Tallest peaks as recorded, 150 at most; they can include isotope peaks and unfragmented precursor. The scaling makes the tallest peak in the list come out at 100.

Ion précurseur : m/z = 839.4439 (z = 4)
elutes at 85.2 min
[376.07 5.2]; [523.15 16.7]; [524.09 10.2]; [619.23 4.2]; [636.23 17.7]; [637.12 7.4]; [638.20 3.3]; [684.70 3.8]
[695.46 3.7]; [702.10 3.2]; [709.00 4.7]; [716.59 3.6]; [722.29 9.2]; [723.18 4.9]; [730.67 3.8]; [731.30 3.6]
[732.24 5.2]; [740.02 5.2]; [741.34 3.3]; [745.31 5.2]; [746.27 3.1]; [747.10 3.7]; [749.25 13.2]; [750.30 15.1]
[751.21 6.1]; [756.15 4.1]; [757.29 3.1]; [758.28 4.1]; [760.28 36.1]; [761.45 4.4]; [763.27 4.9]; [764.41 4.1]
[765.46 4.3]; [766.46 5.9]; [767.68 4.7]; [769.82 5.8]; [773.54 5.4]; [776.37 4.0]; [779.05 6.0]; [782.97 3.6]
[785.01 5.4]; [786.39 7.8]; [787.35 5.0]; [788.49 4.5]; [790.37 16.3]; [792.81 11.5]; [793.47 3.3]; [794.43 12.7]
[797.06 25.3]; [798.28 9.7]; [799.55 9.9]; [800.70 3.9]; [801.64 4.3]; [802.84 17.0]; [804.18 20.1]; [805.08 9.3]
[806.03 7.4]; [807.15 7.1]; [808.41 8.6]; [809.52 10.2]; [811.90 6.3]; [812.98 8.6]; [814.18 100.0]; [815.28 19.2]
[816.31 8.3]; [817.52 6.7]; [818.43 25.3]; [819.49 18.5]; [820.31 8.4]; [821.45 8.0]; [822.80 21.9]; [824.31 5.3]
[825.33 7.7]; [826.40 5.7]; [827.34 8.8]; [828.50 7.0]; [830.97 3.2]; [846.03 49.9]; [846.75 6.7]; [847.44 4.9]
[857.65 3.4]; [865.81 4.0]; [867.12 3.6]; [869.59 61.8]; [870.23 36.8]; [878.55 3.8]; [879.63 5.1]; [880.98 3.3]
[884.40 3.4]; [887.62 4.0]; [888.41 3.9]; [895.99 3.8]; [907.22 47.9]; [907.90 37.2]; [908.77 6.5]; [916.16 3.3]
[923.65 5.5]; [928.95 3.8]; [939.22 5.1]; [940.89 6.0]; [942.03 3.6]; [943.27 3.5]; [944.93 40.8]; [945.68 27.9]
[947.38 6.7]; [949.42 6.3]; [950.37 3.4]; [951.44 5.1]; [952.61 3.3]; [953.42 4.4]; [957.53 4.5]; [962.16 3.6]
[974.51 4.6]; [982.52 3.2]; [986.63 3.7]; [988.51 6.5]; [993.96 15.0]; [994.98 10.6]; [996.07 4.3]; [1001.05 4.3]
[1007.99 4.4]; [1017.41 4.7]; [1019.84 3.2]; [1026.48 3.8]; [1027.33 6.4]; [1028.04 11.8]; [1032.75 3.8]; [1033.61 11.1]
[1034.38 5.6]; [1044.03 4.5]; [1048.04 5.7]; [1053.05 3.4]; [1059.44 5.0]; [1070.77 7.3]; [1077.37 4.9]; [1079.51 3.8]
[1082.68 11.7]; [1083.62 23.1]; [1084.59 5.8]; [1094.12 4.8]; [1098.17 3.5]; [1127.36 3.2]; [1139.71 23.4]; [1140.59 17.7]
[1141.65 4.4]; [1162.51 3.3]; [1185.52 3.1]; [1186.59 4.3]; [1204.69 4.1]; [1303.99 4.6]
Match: (+57.02)-SIVDYKPSLDLLEQQHQLIQEALIFDNK (prob. 0.70); else SIVD(+57.02)YKPSLDLLEQQHQLIQEALIFDNK (prob. 0.05); else something unlisted (prob. 0.25)
The peaks do not settle the modification site.
Precursor neutral mass: 3353.746 Da
Matched peaks (best match): 376.07 is y3 | 523.15 is y4 | 636.23 is y5 | 749.25 is y6 | 949.42 is y8 | 907.90 is y23(3+) | 763.27 is b6 | 947.38 is b8 | 1139.71 is b19(2+) | 760.28 is b19(3+) | 802.84 is b20(3+) | 846.03 is b21(3+) | 869.59 is b22(3+) | 907.22 is b23(3+) | 944.93 is b24(3+) | 993.96 is b25(3+) | 637.12 is y5 13C | 950.37 is y8 13C

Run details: Proteins were subjected to digestion with trypsin. Fragmentation mode: CID. Expect fragment mass errors of up to 0.5 m/z.